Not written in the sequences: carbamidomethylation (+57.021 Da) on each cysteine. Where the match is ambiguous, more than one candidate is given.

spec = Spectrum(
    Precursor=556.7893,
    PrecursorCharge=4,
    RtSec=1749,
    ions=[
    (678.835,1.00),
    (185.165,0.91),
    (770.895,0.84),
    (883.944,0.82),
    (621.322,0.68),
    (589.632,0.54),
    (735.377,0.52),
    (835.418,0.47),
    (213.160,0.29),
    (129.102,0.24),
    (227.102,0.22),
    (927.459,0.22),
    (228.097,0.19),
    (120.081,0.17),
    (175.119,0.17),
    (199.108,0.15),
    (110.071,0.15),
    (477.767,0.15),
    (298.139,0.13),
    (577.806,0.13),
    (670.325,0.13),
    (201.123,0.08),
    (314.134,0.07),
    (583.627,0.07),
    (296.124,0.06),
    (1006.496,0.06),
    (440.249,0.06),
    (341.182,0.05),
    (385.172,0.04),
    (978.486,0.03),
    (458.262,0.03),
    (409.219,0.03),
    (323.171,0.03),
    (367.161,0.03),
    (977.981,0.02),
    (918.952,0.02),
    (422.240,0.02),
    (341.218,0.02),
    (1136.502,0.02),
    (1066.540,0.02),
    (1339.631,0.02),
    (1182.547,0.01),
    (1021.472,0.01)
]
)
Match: VLGTSPEAIDSAENRFKFSR
Conf.: 0.99
Next best: n/a
Chemical formula: C97H154N28O32
Theoretical neutral mass: 2223.1284 Da
Explained intensity: 80%
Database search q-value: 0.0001
Source protein: Multifunctional protein CAD (CAD, P27708)
Precursor neutral mass: 2223.128 Da
Fragment matches: 175.12 y1, 409.22 y3, 477.77 y7^2+, 577.81 y9^2+, 621.32 y10^2+, 678.84 y11^2+, 735.38 y12^2+, 835.42 y14^2+, 883.94 y15^2+, 589.63 y15^3+, 927.46 y16^2+, 977.98 y17^2+, 1006.50 y18^2+, 213.16 b2, 458.26 b5, 1066.54 y8-NH3, 1339.63 y11-NH3, 670.33 y11-NH3^2+, 918.95 y16-NH3^2+, 440.25 b5-H2O, 185.17 a2, 199.11 internal PE-CO, 227.10 internal PE, 296.12 internal SPE-H2O, 298.14 internal PEA, 314.13 internal SPE, 385.17 internal SPEA, 120.08 imm F, 978.49 y17^2+ 13C

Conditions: The biological material was derived from Homo sapiens. TurboID streptavidin pull-down gel bands; reduction, alkylation, in-gel trypsin digestion. Proteolytic enzyme: trypsin. Fragmentation was carried out by HCD.